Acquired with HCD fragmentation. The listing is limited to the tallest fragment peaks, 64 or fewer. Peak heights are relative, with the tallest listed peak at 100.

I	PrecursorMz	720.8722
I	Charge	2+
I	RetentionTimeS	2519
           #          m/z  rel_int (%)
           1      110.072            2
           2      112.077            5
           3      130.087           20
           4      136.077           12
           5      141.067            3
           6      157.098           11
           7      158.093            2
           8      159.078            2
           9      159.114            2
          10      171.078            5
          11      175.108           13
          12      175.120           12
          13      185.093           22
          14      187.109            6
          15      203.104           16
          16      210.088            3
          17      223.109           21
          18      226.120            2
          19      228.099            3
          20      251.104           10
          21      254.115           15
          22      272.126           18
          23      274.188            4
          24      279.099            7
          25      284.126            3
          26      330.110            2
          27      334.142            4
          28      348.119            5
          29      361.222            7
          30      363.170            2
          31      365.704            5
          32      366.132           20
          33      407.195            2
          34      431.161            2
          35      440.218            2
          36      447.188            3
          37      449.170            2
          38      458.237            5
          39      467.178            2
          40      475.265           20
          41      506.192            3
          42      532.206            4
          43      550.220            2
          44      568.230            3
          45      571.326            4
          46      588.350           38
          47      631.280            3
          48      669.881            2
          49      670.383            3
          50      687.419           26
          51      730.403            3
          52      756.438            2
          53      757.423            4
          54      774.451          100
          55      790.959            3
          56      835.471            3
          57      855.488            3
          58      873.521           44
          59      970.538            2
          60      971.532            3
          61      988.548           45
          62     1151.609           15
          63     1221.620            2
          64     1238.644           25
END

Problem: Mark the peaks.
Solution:
175.120 y1 +R
274.188 y2 +V
361.222 y3 +S
475.265 y4 +N
588.350 y5 +L
687.419 y6 +V
774.451 y7 +S
873.521 y8 +V
988.548 y9 +D
1151.609 y10 +Y
1238.644 y11 +S
203.104 b2 +TT
568.230 b5 +SYD
158.093 y1-NH3
458.237 y4-NH3
571.326 y5-NH3
756.438 y7-H2O
757.423 y7-NH3
970.538 y9-H2O
1221.620 y11-NH3
185.093 b2-H2O
272.126 b3-H2O
550.220 b5-H2O
175.108 a2
159.114 internal VS-CO
187.109 internal VS
223.109 internal SY-CO
251.104 internal SY
279.099 internal YD
348.119 internal SYD-H2O
366.132 internal SYD
467.178 internal TSYD
136.077 imm(Y)

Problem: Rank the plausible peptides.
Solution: TTSYDVSVLNSVR
Chance of being right: 0.99

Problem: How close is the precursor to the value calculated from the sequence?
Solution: The theoretical m/z is 720.8701, which gives an error of +2.9 ppm.

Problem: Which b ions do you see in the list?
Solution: b2 and b5.